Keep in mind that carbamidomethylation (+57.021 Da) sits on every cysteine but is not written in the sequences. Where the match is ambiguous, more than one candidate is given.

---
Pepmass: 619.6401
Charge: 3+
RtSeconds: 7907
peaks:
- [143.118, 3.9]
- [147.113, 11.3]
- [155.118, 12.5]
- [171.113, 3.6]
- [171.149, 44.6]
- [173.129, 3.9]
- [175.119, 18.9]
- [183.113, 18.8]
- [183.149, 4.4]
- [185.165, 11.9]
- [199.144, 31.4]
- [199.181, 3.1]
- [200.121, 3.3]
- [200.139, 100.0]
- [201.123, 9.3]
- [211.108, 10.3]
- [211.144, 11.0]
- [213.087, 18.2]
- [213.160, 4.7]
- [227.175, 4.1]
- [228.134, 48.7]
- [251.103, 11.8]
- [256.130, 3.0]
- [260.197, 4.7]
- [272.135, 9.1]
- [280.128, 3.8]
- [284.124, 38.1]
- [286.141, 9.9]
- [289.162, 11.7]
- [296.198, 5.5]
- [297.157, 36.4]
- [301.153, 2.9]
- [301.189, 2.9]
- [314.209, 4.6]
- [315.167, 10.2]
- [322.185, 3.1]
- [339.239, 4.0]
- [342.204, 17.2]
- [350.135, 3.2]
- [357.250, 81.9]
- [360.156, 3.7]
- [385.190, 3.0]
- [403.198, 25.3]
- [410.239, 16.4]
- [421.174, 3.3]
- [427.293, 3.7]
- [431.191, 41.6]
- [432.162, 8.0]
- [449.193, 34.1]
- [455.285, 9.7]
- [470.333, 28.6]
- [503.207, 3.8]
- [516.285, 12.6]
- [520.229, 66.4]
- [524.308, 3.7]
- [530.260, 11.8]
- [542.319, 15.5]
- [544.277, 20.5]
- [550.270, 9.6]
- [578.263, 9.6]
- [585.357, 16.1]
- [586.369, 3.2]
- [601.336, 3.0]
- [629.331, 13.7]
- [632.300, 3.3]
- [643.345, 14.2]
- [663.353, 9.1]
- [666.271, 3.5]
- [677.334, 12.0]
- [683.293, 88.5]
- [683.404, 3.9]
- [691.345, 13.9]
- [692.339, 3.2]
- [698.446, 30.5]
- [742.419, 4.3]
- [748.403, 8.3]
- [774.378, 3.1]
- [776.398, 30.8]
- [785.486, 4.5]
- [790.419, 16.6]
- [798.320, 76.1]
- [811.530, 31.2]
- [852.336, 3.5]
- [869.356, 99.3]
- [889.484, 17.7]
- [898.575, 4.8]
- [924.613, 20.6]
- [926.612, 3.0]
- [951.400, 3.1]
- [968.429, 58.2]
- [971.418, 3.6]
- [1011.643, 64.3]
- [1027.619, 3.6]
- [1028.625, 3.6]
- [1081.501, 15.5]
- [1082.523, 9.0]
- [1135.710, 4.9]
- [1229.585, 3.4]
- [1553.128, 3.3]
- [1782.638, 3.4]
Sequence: VVFPDAFIVADYACNR
Est. probability: 0.99
Formula: C85H125N21O24S; Calculated monoisotopic mass: 1855.8927 Da; Explained intensity: 46%; Precursor neutral mass: 1855.898 Da; Residues whose order the peaks leave open: F3-A6
Peaks accounted for: 869.356 (y_7) | 683.293 (y_5) | 798.320 (y_6) | 520.229 (y_4) | 968.429 (y_8) | 171.149 (a_2) | 431.191 (int(FPDA)) | 284.124 (int(PDA)) | 449.193 (y_3) | 199.144 (b_2) | 776.398 (b_7) | 544.277 (int(PDAFI)) | 175.119 (y_1) | 889.484 (b_8) | 1081.501 (y_9) | 643.345 (int(PDAFIV)) | 629.331 (b_6) | 289.162 (y_2) | 286.141 (int(VAD)) | 272.135 (y_2-NH3) | 748.403 (a_7) | 432.162 (y_3-NH3) | 503.207 (y_4-NH3) | 360.156 (int(FPD)) | 666.271 (y_5-NH3) | 852.336 (y_7-NH3) | 421.174 (int(ADYA)) | 350.135 (int(ADY)) | 951.400 (y_8-NH3) | 601.336 (a_6)
Likely co-fragmented peptide: NLSLILDIPLK (2+), giving 147.113 (y_1) | 228.134 (b_2) | 260.197 (y_2) | 315.167 (b_3) | 357.250 (y_3) | 470.333 (y_4) | 585.357 (y_5) | 698.446 (y_6) | 811.530 (y_7) | 924.613 (y_8) | 1011.643 (y_9)

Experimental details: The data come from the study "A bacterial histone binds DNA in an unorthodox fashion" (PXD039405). Protease: trypsin. Fragmentation = HCD.